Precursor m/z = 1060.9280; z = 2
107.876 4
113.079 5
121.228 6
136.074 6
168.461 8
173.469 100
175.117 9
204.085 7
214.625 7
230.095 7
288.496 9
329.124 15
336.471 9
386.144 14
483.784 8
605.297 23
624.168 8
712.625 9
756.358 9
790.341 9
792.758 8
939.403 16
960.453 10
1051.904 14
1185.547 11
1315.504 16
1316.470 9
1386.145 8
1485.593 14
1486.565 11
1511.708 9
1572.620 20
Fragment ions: 175.12 y1+, 605.30 y5+, 1485.59 y13+, 1572.62 y14+, 329.12 b3+, 386.14 b4+, 230.10 a2+, 1051.90 precursor-H2O++, 136.07 imm Y
Proposed peptide: C[Carbamidomethyl]PAGYSGLSC[Carbamidomethyl]ESC[Carbamidomethyl]SPGFER
Reliability: probable, 90%
Chemical formula: C86H129N25O32S3 | Theoretical neutral mass: 2119.8398 Da | Precursor error: +0.8 ppm | Share of listed intensity explained: 29% | Bonds covered: 6 of 18 | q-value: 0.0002 | Neutral mass: 2119.841 Da

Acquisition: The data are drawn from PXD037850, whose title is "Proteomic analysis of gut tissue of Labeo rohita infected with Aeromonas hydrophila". Material from Labeo rohita was analysed. Sample conditions: material: intestine tissue; treatment: vehicle (PBS injection); time: 48 hours post infection. The enzyme used for digestion was trypsin. The instrument was Orbitrap Fusion, and the fragmentation method was HCD.